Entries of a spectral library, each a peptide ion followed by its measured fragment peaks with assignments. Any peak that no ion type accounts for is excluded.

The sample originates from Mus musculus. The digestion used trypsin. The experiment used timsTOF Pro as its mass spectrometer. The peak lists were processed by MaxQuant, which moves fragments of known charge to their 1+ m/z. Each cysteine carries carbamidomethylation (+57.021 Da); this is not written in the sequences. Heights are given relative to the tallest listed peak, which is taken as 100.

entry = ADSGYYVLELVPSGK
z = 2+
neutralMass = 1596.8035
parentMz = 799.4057
• 291.166;7 "y(3)"
• 308.123;17 "internal-SGY"
• 313.114;13 "b(4)-H2O"
• 384.153;17 "internal-GYY"
• 388.216;100 "y(4)"
• 455.282;12 "internal-VLEL"
• 466.191;26 "a(5)"
• 487.285;23 "y(5)"
• 494.188;17 "b(5)"
• 600.374;20 "y(6)"
• 629.251;9 "a(6)"
• 639.235;9 "b(6)-H2O"
• 657.244;9 "b(6)"
• 728.324;12 "a(7)"
• 729.409;38 "y(7)"
• 756.326;7 "b(7)"
• 842.495;67 "y(8)"
• 941.563;47 "y(9)"
• 1104.630;35 "y(10)"
How sure: secure, 99%

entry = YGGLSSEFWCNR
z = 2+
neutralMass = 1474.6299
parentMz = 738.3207
• 363.200;8 "a(4)"
• 391.192;15 "b(4)"
• 449.188;16 "y(3)"
• 635.274;54 "y(4)"
• 729.322;8 "parent-H2O++"
• 782.341;20 "y(5)"
• 841.367;8 "b(8)"
• 911.380;20 "y(6)"
• 998.416;85 "y(7)"
• 1068.431;10 "y(8)-NH3"
• 1085.448;100 "y(8)"
• 1312.570;14 "y(11)"
How sure: secure, 99%